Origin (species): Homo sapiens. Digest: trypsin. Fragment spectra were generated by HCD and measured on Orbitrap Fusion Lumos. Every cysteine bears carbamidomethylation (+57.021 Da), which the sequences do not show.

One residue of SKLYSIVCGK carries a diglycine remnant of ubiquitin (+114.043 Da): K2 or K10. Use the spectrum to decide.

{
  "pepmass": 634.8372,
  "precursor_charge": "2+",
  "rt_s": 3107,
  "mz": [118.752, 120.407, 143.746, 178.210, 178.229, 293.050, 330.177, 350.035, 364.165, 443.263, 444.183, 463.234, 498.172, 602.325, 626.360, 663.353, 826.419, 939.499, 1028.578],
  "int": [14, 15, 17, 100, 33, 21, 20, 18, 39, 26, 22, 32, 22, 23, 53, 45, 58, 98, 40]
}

The residue carrying it is K2: SK(+114.04)LYSIVCGK. Ion evidence (y6 at 663.353, y7 at 826.419 and y8 at 939.499) fits K2, not K10.

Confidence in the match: confident
Annotation: y8 = 939.50 | y7 = 826.42 | y6 = 663.35 | y3 = 364.17 | y4 = 463.23 | b3 = 443.26 | b2 = 330.18